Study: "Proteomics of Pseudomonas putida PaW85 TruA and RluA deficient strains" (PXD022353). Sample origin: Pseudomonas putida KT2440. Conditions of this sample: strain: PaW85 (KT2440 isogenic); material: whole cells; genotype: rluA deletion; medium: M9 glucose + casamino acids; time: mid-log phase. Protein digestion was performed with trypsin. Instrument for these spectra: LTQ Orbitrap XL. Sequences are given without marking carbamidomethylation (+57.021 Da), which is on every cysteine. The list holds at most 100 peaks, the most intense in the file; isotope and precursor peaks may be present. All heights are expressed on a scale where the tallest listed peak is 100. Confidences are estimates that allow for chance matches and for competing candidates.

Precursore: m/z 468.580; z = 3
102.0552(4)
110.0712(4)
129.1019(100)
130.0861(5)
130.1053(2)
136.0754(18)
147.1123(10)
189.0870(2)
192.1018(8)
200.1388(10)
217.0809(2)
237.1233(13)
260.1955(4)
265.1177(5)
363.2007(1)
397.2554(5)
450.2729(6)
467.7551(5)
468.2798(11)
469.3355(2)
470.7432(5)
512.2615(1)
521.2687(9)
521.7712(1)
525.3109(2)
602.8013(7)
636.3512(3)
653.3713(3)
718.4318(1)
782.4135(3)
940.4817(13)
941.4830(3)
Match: AKYTGTEQQHLK (confident, 99%)
PTMs: none
Calculated mass: 1402.7205 Da
Intensity explained: 85%
Species: Pseudomonas putida
Peak annotations:
| m/z | ion |
|---|---|
| 147.1123 | y1 |
| 260.1955 | y2 |
| 397.2554 | y3 |
| 525.3109 | y4 |
| 653.3713 | y5 |
| 782.4135 | y6 |
| 940.4817 | y8 |
| 470.7432 | y8 2+ |
| 602.8013 | y10 2+ |
| 200.1388 | b2 |
| 363.2007 | b3 |
| 521.2687 | b5 |
| 129.1019 | y1-H2O |
| 130.0861 | y1-NH3 |
| 636.3512 | y5-NH3 |
| 512.2615 | y9-H2O 2+ |
| 237.1233 | int YT-CO |
| 265.1177 | int YT |
| 102.0552 | Imm-E |
| 110.0712 | Imm-H |
| 136.0754 | Imm-Y |
| 130.1053 | y1-H2O isotope |
| 941.4830 | y8 isotope |